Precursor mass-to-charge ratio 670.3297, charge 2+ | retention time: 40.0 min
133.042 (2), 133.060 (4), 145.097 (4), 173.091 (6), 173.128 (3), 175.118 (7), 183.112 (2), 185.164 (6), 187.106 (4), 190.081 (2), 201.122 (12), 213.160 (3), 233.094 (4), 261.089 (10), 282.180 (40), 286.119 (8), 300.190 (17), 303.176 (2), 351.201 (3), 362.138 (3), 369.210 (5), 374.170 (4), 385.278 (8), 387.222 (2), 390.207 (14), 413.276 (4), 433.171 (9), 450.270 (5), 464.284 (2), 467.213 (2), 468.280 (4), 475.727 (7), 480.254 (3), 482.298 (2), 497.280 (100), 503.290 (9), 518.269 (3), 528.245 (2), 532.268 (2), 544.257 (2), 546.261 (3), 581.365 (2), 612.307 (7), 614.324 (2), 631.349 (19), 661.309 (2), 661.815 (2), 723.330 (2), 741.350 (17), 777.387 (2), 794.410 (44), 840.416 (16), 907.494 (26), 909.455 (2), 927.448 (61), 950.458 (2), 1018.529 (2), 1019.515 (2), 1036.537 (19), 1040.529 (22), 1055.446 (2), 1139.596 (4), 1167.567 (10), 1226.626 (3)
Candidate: ATMELYQISQR
Confidence: 90%
Modified residues: none; Elemental formula: C57H94N16O19S; Precursor error: -11.4 ppm; Matched intensity: 33%; Cleavages seen: 9 of 10; From protein: Interferon-stimulated gene 20 kDa protein (ISG20, Q96AZ6); Protein's organism: Homo sapiens; Measured neutral mass: 1338.645 Da
Matched peaks:
145.097 → a2
173.091 → b2
175.118 → y1
286.119 → b3-H2O
303.176 → y2
362.138 → int(TME)
374.170 → int(MEL)
390.207 → y3
433.171 → b4
503.290 → y4
528.245 → b5-H2O
546.261 → b5
614.324 → y5-NH3
631.349 → y5
661.815 → prec-NH3++
777.387 → y6-NH3
794.410 → y6
907.494 → y7
950.458 → b8
1018.529 → y8-H2O
1019.515 → y8-NH3
1036.537 → y8
1167.567 → y9
Probable second peptide in the scan: LSVISVEDPPQR, 2+, precursor 670.36. Ions: b2 201.122, b3 300.190, b4 413.276, y4 497.280, y5 612.307, y6 741.350, y7 840.416, y8 927.448, y9 1040.529, y10 1139.596, y11 1226.626

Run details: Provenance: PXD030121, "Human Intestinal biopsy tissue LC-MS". The analysed material came from Homo sapiens. Recorded for this sample: material: colon biopsy tissue; clinical group: severe ulcerative colitis; treatment: none (no infliximab history). The peptides result from digestion with trypsin. These are HCD spectra acquired on Orbitrap Exploris 480.